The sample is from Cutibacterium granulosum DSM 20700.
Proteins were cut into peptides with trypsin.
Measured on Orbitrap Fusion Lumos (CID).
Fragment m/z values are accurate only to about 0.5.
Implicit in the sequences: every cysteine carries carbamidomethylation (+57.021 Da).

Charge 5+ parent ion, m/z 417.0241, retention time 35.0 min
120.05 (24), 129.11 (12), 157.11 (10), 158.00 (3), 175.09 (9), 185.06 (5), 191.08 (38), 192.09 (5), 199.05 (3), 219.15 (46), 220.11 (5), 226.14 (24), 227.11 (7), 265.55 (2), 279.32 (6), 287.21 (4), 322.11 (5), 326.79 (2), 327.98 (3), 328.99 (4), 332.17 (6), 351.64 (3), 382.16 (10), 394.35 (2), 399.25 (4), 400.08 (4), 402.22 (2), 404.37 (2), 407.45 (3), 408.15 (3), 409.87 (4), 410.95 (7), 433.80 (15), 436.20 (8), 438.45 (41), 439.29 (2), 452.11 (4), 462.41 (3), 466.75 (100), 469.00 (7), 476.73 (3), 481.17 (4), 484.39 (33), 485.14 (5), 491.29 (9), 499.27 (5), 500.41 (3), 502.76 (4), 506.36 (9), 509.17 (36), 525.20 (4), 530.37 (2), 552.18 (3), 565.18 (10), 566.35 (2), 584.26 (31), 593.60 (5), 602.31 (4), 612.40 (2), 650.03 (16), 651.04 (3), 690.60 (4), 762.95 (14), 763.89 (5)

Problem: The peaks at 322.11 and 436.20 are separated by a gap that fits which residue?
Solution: Gap: 114.09 | Match: asparagine (N) | Residue mass: 114.04

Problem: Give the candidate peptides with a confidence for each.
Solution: FAIPKPEPLRTEHENFR
Probability correct: 99%

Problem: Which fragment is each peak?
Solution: 466.75 = y7++; 219.15 = b2+; 191.08 = a2+; 509.17 = y12+++; 584.26 = y14+++; 120.05 = imm(F); 650.03 = y10++; 433.80 = y10+++; 762.95 = y12++; 157.11 = y1-H2O+; 565.18 = y4+; 175.09 = y1+; 506.36 = b13+++; 436.20 = y3+; 332.17 = b3+; 322.11 = y2+

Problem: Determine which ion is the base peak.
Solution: Assignment for m/z 466.75: y7++, i.e. the last 7 residues (TEHENFR), charge 2+.

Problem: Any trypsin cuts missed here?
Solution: Cleavage did not occur after R10; the total is 1.

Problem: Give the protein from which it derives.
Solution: Dehydrogenase (H641_03657, U1FCC2), residues 275 to 291 (other genes whose proteins hold it: 1).